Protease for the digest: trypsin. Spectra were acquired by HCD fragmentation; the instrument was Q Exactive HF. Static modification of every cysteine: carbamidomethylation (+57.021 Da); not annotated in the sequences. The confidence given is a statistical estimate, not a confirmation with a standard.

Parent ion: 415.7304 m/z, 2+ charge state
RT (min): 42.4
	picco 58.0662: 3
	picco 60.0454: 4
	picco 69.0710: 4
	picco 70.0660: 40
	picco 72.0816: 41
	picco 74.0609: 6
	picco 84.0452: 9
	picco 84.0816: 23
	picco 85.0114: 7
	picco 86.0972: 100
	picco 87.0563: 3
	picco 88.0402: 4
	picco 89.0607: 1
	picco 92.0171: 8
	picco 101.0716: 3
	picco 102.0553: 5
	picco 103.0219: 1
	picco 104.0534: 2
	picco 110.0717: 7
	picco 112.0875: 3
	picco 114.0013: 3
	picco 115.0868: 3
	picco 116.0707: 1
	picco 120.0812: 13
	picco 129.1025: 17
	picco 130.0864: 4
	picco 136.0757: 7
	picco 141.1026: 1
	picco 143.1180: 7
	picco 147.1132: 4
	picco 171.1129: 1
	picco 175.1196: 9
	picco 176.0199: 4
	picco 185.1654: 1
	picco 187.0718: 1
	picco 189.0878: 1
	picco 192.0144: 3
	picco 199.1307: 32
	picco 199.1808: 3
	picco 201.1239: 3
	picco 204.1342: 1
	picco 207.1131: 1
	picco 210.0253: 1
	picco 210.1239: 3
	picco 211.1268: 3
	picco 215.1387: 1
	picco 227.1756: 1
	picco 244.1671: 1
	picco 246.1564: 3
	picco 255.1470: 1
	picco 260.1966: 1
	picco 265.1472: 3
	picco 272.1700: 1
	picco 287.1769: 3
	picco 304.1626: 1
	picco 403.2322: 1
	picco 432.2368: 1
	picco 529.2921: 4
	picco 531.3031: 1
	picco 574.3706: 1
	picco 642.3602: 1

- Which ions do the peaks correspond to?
  y1 (175.1196) | y2 (246.1564) | y3 (432.2368) | y4 (529.2921) | y4^2+ (265.1472) | b2 (189.0878) | a1 (60.0454) | Imm-P (70.0660) | Imm-T (74.0609) | Imm-L/I (86.0972) | Imm-R-NH3 (112.0875)

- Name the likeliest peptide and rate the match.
    STLPWAR (confidence 95%)

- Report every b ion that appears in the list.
  b2.

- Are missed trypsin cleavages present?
  None present.